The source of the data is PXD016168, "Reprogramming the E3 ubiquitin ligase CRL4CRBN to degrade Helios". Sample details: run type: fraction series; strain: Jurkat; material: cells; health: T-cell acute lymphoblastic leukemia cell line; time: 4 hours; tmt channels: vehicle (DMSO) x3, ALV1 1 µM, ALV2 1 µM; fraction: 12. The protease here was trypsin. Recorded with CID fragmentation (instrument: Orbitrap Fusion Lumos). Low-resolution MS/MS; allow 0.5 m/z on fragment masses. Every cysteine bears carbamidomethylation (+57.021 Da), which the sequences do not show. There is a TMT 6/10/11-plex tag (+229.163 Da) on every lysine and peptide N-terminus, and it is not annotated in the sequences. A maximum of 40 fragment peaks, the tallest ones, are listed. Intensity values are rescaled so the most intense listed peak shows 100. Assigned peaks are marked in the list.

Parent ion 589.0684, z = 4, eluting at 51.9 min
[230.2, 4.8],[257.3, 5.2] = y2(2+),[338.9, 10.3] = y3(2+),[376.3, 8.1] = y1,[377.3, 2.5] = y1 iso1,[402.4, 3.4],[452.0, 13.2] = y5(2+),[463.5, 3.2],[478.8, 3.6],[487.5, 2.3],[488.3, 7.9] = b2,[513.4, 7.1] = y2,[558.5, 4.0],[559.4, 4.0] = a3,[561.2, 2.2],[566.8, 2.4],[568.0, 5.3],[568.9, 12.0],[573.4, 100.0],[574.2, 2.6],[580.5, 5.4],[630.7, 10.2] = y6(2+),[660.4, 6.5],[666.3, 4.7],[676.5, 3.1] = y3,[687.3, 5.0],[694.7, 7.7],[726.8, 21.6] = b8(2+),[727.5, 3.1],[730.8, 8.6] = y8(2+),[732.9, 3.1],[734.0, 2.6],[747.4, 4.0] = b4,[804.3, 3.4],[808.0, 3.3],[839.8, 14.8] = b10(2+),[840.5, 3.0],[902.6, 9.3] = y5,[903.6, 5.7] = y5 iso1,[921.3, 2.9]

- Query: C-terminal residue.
  It is lysine (K).

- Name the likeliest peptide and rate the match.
  EEVCM(ox)SLKPEYHK
Probability correct: 0.99
Next best: n/a

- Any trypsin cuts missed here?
  None were missed.

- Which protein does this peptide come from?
  PHD finger protein 3 (PHF3, Q92576), residues 183 to 195.

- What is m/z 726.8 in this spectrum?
  Ion: b8(2+). m/z: 726.8. Corresponds to the first 8 residues (EEVCMSLK), charge 2+.